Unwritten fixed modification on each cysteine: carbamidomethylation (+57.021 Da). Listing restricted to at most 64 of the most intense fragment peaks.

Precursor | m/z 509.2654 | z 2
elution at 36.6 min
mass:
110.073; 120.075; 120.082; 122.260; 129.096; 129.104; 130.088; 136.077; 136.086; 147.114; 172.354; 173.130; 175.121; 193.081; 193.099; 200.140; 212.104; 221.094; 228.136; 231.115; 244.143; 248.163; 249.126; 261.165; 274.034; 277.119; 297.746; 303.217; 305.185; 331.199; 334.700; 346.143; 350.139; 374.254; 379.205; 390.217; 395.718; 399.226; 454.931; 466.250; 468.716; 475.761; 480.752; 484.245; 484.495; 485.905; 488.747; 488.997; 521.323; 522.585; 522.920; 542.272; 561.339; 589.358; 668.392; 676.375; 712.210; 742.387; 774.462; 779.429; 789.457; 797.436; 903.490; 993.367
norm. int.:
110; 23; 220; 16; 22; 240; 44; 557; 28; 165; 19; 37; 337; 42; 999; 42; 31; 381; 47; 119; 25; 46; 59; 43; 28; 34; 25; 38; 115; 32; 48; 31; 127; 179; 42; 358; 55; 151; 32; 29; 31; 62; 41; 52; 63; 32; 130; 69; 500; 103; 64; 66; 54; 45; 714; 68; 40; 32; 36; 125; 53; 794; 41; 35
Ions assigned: 175.121 = y1; 303.217 = y2; 374.254 = y3; 521.323 = y4; 261.165 = y4 2+; 668.392 = y5; 334.700 = y5 2+; 797.436 = y6; 399.226 = y6 2+; 480.752 = y7 2+; 221.094 = b2; 350.139 = b3; 779.429 = y6-H2O; 390.217 = y6-H2O 2+; 193.099 = a2; 200.140 = AK internal; 249.126 = EF-CO internal; 277.119 = EF internal; 120.082 = Imm-F; 136.077 = Imm-Y
Call: GYEFFAKR, 99%
PTMs: none | Calculated monoisotopic mass: 1016.5080 Da | Error: +8.1 ppm | Backbone bonds with an ion: 7 of 7 | Observed mass: 1016.516 Da | Residues the ladder does not order: none

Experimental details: Organism of origin: Homo sapiens. How were the ions fragmented? By HCD.